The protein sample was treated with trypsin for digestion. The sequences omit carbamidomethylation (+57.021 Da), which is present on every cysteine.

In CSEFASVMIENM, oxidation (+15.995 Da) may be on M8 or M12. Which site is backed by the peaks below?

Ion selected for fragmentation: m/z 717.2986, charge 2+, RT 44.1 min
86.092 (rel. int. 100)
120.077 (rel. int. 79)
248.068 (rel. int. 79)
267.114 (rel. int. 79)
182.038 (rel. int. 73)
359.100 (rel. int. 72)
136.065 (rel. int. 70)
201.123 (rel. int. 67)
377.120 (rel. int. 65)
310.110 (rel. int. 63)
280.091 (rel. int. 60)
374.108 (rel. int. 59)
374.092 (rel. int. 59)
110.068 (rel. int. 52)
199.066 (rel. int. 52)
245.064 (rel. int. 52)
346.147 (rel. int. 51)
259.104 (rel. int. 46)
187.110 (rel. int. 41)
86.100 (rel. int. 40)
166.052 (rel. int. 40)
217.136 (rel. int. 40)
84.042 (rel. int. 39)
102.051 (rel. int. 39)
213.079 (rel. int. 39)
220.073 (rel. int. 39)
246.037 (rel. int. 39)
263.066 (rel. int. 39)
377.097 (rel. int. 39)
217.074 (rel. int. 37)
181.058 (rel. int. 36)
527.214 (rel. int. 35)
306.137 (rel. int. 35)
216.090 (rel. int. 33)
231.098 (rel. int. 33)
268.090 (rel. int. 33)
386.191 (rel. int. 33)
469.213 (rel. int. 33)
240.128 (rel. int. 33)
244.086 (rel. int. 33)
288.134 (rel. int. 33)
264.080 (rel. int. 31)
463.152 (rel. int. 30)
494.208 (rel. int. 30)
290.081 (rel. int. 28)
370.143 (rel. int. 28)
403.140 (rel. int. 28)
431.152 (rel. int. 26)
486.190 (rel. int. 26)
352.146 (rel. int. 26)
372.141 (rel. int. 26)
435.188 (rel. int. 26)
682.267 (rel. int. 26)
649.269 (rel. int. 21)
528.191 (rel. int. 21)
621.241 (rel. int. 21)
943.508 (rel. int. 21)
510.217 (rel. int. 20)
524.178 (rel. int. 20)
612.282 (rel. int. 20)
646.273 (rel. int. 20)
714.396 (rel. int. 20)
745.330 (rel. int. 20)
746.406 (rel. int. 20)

y1 at 166.052 and y2 at 280.091 will fit M12 but will not fit M8. The modified residue is M12: CSEFASVMIENM[+15.9949].

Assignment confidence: 99%
Peak assignments: 84.042 is imm E-H2O | 102.051 is imm E | 166.052 is y1 | 220.073 is a2 | 248.068 is b2 | 263.066 is y2-NH3 | 280.091 is y2 | 359.100 is b3-H2O | 377.120 is b3 | 524.178 is b4 | 682.267 is b6